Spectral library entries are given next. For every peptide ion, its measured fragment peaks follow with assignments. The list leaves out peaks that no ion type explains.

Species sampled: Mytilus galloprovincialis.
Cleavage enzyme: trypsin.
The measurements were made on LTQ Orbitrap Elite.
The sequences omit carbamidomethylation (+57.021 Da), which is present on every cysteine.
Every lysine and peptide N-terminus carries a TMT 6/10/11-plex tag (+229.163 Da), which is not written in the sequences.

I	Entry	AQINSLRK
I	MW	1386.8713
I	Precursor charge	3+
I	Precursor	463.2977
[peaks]
[230.170, 100][cleaved tag] [429.266, 68][b2] [515.350, 36][y2-NH3] [542.350, 36][b3] [301.207, 30][b1] [743.422, 29][b5] [656.394, 26][b4] [829.507, 20][y5-NH3] [376.276, 20][y1] [101.071, 15][imm Q]
[715.467, 13][y4-NH3] [846.529, 11][y5] [959.618, 9][y6] [514.353, 9][a3] [725.413, 9][b5-H2O] [1070.643, 8][y7-NH3] [273.212, 8][a1] [856.513, 8][b6] [942.591, 8][y6-NH3] [628.436, 6][y3-NH3]
[401.272, 6][a2]
Estimated confidence: 99%

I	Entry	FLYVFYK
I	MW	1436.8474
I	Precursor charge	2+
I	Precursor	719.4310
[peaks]
[230.170, 100][cleaved tag] [653.386, 87][b3] [686.409, 65][y3] [377.238, 49][b1] [490.322, 47][b2] [752.455, 45][b4] [539.338, 42][y2] [899.526, 22][b5] [349.243, 22][a1] [785.477, 21][y4]
[625.391, 19][a3] [376.277, 17][y1] [462.329, 15][a2] [1061.617, 14][y6] [871.525, 13][a5] [136.076, 13][imm Y] [948.537, 12][y5] [120.081, 5][imm F]
Estimated confidence: 99%

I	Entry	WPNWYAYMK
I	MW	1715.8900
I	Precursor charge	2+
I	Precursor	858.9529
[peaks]
[230.170, 100][cleaved tag] [1301.654, 25][y8] [388.255, 24][a1] [416.249, 23][b1] [741.416, 21][y4] [670.379, 18][y3] [904.479, 16][y5] [507.316, 13][y2] [376.276, 12][y1] [398.182, 12][int PNW]
[627.345, 11][b3] [785.429, 10][a4] [1090.558, 9][y6] [976.481, 7][b5] [632.282, 7][int PNWYA] [813.423, 6][b4] [159.092, 5][imm W] [136.075, 5][imm Y] [1047.530, 4][b6] [561.244, 3][int PNWY]
[599.348, 2][a3] [421.188, 2][int WYA] [464.192, 2][int NWY] [1187.578, 1][y7-NH3]
Estimated confidence: 99%